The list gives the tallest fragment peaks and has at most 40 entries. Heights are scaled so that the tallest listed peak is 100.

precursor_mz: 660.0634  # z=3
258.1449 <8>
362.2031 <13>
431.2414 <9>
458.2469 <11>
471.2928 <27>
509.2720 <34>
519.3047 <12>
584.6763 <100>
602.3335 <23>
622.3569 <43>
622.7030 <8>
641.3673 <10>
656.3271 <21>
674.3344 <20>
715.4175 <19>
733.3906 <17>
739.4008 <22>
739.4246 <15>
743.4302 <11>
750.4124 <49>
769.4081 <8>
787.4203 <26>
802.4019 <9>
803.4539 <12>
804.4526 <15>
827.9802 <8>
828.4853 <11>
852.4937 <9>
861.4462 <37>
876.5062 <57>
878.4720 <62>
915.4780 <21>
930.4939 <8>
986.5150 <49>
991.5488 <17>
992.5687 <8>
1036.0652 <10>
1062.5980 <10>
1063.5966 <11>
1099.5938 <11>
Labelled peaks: y4 471.2928, y5 +M 602.3335, y6 +I 715.4175, y14 2+ 827.9802, y15 2+ +P 876.5062, y15 3+ 584.6763, y2-NH3 258.1449, y14 2+ iso1 828.4853
Top hit: LLPGLKDEVLK[+57.0215]IMPVQK
P(correct): 0.20
Could also be: LLPGLK[+57.0215]DEVLKIMPVQK 0.15
The site of the modification is ambiguous.

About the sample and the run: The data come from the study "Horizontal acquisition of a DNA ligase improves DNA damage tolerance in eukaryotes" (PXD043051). The biological material was derived from Adineta vaga. Proteolysis was carried out with trypsin. The spectra were recorded on timsTOF Pro.